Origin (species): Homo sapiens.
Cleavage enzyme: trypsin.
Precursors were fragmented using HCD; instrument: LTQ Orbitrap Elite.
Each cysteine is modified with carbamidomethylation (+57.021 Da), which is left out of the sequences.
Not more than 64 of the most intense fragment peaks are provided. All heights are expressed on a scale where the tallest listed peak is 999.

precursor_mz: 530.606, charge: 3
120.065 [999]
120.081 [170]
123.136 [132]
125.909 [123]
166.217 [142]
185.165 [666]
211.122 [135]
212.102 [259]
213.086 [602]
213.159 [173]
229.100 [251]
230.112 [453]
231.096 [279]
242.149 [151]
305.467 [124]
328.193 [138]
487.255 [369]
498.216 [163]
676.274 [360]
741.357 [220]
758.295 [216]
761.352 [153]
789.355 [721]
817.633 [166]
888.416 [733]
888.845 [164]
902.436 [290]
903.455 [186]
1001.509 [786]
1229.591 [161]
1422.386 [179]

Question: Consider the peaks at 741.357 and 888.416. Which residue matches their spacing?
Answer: Here the gap is 147.059, a match for phenylalanine (F) with its residue mass of 147.068.

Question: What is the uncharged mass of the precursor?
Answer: In daltons, 1588.796, from (m/z − 1.00728) × 3.

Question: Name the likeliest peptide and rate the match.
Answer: VLDFEHFLPMLQT (confidence 99%)

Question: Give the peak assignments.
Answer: 120.065 -> y1 +T; 213.159 -> b2 +VL; 328.193 -> b3 +D; 741.357 -> b6 +FEH; 888.416 -> b7 +F; 1001.509 -> b8 +L; 1229.591 -> b10 +PM; 230.112 -> y2-H2O; 231.096 -> y2-NH3; 185.165 -> a2; 229.100 -> int PM; 242.149 -> int LQ; 120.081 -> immonium F

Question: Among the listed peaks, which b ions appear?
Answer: b2, b3, b6, b7, b8 and b10.

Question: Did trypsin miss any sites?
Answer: No missed cleavages.

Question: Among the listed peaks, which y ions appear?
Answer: y1.